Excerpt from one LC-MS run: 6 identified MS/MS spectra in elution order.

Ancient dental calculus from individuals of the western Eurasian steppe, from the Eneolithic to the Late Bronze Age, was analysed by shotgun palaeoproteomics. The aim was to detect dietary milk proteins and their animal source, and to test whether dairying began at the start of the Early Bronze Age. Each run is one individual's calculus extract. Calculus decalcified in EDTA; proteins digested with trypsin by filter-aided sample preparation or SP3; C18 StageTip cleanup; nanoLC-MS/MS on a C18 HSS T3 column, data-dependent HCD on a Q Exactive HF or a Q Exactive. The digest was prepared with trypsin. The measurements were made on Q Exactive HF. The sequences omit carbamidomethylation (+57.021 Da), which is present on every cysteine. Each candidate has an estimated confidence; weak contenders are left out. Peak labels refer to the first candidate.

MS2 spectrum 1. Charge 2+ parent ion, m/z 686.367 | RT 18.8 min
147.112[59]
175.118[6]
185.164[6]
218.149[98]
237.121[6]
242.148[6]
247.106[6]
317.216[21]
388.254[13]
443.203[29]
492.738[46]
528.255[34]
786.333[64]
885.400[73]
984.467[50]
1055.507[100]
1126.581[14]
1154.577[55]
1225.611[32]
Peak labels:
- 147.11: y1 +K
- 218.15: y2 +A
- 317.22: y3 +V
- 388.25: y4 +A
- 786.33: b8
- 885.40: b9 +V
- 443.20: b9++
- 984.47: b10 +V
- 492.74: b10++
- 1055.51: b11 +A
- 528.26: b11++
- 1154.58: b12 +V
- 1225.61: b13 +A
- 1126.58: a12
- 242.15: internal AVA
Candidate: AAADRGEDVVAVAK (strong, 90%)
Molecular formula: C57H98N18O21; Bonds covered: 6 of 13; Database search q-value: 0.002

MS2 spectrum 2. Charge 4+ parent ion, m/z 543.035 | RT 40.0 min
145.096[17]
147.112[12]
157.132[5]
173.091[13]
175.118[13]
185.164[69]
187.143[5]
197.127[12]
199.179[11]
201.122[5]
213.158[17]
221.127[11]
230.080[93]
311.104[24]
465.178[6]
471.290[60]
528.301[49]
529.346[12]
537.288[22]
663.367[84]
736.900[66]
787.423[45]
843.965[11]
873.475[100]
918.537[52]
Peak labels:
- 147.11: y1 +K
- 471.29: y5
- 918.54: y9
- 528.30: y10++ +H
- 663.37: y13++ +GNV
- 736.90: y14++ +F
- 787.42: y15++ +T
- 843.97: y16++ +L
- 311.10: b2 +YM[Oxidation]
- 465.18: b4-H2O
- 145.10: internal TA-CO
- 173.09: internal TA
Candidate: YM[Oxidation]TALTFGNVHGVYKPGAVK (strong, 90%)
Molecular formula: C100H153N25O27S; Bonds covered: 9 of 19; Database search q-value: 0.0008

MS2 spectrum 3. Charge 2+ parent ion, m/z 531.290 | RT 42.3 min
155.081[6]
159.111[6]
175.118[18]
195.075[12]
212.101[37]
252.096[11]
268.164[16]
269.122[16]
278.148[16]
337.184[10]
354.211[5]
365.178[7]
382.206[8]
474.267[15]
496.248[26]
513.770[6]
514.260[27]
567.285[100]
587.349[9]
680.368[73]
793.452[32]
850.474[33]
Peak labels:
- 175.12: y1 +R
- 496.25: y4 +SFS
- 567.29: y5 +A
- 680.37: y6 +I
- 793.45: y7 +L
- 850.47: y8 +G
- 474.27: y9++ +P
- 212.10: b2 +NP
- 269.12: b3 +G
- 382.21: b4 +L
- 195.08: b2-NH3
- 252.10: b3-NH3
- 365.18: b4-NH3
- 354.21: a4
- 155.08: internal PG
- 268.16: internal PGL
Candidate: NPGLIASFSR (very strong, 99%)
Molecular formula: C47H76N14O14; Bonds covered: 7 of 9; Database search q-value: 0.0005

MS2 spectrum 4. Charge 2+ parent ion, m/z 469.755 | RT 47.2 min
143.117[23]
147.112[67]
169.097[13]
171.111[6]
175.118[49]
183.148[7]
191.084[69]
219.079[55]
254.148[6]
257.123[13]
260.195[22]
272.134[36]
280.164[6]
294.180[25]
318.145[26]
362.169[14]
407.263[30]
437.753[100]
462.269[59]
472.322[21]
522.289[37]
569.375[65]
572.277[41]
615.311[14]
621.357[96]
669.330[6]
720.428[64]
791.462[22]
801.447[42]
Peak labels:
- 147.11: y1 +K
- 260.20: y2 +L
- 407.26: y3 +F
- 522.29: y4 +D
- 621.36: y5 +V
- 720.43: y6 +V
- 791.46: y7 +A
- 219.08: b2 +M[Oxidation]A
- 318.15: b3 +V
- 254.15: b3-CH4SO
- 615.31: b6-CH4SO
- 191.08: a2
- 437.75: precursor-CH4SO++
- 143.12: internal AV-CO
- 171.11: internal AV
- 362.17: internal VDF
Candidate: M[Oxidation]AVVDFLK (very strong, 99%)
Molecular formula: C43H71N9O12S; Bonds covered: 7 of 7; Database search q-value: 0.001

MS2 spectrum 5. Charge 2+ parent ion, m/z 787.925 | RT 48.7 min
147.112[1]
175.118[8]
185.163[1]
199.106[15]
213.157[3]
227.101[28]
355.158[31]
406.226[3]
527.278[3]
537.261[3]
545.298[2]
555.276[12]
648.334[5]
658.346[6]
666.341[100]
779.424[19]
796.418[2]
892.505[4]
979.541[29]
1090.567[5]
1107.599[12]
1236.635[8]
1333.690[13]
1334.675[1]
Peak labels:
- 147.11: y1 +K
- 406.23: y4 +GTT
- 666.34: y6 +PY
- 779.42: y7 +I
- 892.51: y8 +L
- 979.54: y9 +S
- 1107.60: y10 +Q
- 1236.64: y11 +E
- 1333.69: y12 +P
- 796.42: b8
- 648.33: y6-H2O
- 1090.57: y10-NH3
- 545.30: y10-H2O++
- 658.35: y12-H2O++
- 199.11: internal PE-CO
- 227.10: internal PE
- 355.16: internal PEQ
- 555.28: internal PEQSL
Candidate: AGIPEQSLIPYGTTK (very strong, 99%)
Molecular formula: C71H115N17O23; Bonds covered: 9 of 14; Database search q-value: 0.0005

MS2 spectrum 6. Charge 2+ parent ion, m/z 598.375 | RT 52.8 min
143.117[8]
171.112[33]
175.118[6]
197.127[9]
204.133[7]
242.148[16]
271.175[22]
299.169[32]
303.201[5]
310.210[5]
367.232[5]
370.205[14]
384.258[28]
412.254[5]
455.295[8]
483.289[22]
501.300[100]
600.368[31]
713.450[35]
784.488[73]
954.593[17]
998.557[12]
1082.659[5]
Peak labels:
- 204.13: y2 +GK
- 303.20: y3 +V
- 501.30: y5 +PT
- 600.37: y6 +V
- 713.45: y7 +I
- 784.49: y8 +A
- 954.59: y10 +GL
- 1082.66: y12 +GA
- 171.11: b2 +LG
- 242.15: b3 +A
- 299.17: b4 +G
- 412.25: b5 +L
- 483.29: b6 +A
- 143.12: a2
- 271.18: a4
- 384.26: a5
- 455.30: a6
- 197.13: internal VP
- 310.21: internal IVP
Candidate: LGAGLAIVPTVGK (very strong, 99%)
Molecular formula: C55H98N14O15; Bonds covered: 10 of 12; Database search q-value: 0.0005